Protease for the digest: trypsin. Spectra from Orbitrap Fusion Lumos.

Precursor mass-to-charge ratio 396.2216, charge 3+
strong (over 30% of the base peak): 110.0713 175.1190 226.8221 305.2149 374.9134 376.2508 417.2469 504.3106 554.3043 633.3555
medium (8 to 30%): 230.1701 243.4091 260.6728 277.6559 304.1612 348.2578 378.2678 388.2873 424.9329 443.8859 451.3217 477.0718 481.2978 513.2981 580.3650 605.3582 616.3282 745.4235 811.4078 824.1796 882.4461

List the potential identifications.
(tmtpro)-AQEHLER [0.99]

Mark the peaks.
  175.1190 y1
  304.1612 y2
  417.2469 y3
  554.3043 y4
  277.6559 y4^2+
  811.4078 y6
  376.2508 b1
  504.3106 b2
  633.3555 b3
  616.3282 b3-NH3
  348.2578 a1
  605.3582 a3
  110.0713 Imm-H
  305.2149 intact tag

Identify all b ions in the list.
b1, b2 and b3.

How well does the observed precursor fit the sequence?
Theory gives m/z 396.2215; the error is then +0.2 ppm.

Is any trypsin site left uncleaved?
Missed cleavages: none.

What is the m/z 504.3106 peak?
The ion b2 gives the peak at m/z 504.3106; it corresponds to the first 2 residues (AQ), charge 1+.